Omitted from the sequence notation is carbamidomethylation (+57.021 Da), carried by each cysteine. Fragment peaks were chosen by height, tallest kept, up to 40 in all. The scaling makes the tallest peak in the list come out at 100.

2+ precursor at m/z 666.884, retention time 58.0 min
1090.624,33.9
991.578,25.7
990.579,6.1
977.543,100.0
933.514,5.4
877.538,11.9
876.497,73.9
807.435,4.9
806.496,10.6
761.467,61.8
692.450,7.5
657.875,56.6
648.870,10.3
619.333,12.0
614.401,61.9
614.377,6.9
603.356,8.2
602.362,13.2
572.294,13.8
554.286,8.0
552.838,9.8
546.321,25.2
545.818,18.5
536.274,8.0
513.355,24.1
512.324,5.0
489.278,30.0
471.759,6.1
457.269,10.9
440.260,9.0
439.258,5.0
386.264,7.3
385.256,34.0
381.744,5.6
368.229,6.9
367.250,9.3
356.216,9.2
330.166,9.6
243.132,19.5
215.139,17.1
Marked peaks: 385.256 is y3 +PLR, 513.355 is y4 +K, 614.401 is y5 +T, 761.467 is y6 +F, 876.497 is y7 +D, 977.543 is y8 +T, 489.278 is y8++, 1090.624 is y9 +L, 545.818 is y9++, 602.362 is y10++ +L, 243.132 is b2 +EL, 356.216 is b3 +L, 457.269 is b4 +T, 572.294 is b5 +D, 368.229 is y3-NH3, 439.258 is b4-H2O, 554.286 is b5-H2O, 215.139 is a2, 657.875 is precursor-H2O++, 330.166 is internal LTD
Interpretation: ELLTDFTKPLR (99%)
Modified residues: none
Elemental formula: C61H101N15O18
Intensity explained: 76%
Bond coverage: 8 of 10
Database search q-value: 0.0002
Neutral mass: 1331.753 Da

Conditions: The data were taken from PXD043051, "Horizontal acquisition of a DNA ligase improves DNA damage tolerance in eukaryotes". In terms of species, the sample is from Adineta vaga. Sample details: material: whole animal soluble protein extract. Digested with trypsin. The mass spectrometer used for acquisition was timsTOF Pro.